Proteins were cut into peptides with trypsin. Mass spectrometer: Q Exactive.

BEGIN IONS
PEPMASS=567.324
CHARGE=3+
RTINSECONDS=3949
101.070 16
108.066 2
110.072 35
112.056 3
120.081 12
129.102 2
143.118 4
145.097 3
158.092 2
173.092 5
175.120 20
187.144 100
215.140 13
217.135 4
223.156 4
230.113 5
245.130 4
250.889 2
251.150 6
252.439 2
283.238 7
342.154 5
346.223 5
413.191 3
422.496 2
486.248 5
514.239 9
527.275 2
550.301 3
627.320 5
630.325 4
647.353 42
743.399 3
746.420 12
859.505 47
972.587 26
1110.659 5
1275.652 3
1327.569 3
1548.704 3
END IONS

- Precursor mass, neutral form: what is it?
  1698.950 Da, obtained as 3 × (m/z − 1.00728).

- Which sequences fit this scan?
  TLTAGFHILVPFIDR
Match probability: 99%

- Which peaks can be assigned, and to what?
  187.144	a2
859.505	y7
647.353	y5
110.072	Imm-H
972.587	y8
175.120	y1
215.140	b2
746.420	y6
120.081	Imm-F
251.150	internal HI
342.154	internal GFH
230.113	internal TAG
173.092	internal TA
630.325	y5-NH3
223.156	internal HI-CO
245.130	internal PF
217.135	internal PF-CO
145.097	internal TA-CO
413.191	internal AGFH
550.301	y4
158.092	y1-NH3

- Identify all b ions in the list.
  b2.

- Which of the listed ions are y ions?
  y1, y4, y5, y6, y7 and y8.

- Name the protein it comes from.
  Band 7 protein (TPE_0774, S5ZT26, Treponema pedis), residues 39 to 53.